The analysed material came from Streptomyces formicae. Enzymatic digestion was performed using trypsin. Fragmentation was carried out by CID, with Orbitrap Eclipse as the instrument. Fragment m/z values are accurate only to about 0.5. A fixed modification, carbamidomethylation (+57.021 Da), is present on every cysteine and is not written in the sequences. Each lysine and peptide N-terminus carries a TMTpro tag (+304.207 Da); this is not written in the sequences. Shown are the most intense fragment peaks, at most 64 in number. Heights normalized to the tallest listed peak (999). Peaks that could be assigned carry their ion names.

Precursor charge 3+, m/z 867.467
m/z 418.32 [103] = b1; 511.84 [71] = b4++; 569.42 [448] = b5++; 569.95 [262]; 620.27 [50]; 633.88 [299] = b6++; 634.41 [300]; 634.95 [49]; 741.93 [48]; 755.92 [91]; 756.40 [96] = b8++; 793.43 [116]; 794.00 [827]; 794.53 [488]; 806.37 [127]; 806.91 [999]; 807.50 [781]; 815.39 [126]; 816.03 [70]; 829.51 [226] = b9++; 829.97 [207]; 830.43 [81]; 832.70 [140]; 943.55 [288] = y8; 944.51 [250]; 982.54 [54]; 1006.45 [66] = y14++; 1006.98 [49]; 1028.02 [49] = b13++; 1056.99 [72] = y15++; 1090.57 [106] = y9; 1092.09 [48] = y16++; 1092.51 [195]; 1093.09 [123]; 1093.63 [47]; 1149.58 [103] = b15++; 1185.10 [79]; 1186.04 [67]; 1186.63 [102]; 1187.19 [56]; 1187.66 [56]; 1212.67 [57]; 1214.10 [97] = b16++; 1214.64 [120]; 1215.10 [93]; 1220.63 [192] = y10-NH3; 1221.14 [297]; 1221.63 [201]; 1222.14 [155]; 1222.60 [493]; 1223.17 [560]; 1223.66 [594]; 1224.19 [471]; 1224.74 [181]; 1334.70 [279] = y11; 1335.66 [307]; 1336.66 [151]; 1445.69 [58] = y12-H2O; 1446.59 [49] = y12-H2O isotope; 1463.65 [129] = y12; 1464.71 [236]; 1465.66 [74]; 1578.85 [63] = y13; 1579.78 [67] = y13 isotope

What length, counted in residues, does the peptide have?
17 residues in total.

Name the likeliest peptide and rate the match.
IATKDEPFFPGNEEIER, probability 0.99

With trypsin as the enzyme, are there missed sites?
n = 1; after K4.

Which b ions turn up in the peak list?
b1, b4, b5, b6, b8, b9, b13, b15 and b16.

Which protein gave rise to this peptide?
Pyruvate dehydrogenase E1 component (aceE, A0ABY3WYQ4), residues 76 to 92 (other genes whose proteins hold it: 1).

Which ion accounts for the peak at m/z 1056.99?
The m/z 1056.99 peak is y15++, meaning the last 15 residues (TKDEPFFPGNEEIER), charge 2+.